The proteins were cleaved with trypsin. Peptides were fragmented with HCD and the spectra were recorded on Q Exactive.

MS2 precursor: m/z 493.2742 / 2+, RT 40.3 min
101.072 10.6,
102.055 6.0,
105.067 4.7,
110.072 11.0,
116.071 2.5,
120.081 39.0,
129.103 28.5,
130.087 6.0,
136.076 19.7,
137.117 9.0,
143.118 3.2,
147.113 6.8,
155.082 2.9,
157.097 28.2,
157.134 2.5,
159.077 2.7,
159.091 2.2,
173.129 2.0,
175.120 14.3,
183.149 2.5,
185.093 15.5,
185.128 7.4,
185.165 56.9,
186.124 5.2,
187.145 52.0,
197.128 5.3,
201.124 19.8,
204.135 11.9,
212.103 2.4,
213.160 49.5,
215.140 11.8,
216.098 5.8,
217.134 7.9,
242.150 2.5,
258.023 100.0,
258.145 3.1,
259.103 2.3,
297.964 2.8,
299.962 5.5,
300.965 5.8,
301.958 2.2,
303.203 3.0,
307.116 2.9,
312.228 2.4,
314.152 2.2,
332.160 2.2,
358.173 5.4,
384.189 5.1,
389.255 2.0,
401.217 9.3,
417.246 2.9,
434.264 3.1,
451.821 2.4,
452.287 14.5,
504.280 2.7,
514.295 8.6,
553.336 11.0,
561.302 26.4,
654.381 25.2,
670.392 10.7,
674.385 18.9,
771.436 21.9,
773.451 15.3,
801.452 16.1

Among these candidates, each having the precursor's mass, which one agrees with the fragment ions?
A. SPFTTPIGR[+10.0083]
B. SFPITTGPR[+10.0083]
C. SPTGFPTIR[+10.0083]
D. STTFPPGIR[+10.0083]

Option A, SPFTTPIGR[+10.0083].

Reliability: confident
Fragment annotation:
mz,ion
120.081,F immonium
157.097,a2
654.381,y6
801.452,y7
185.093,b2
452.287,y4
553.336,y5
185.128,y1
242.150,y2
332.160,b3
314.152,b3-18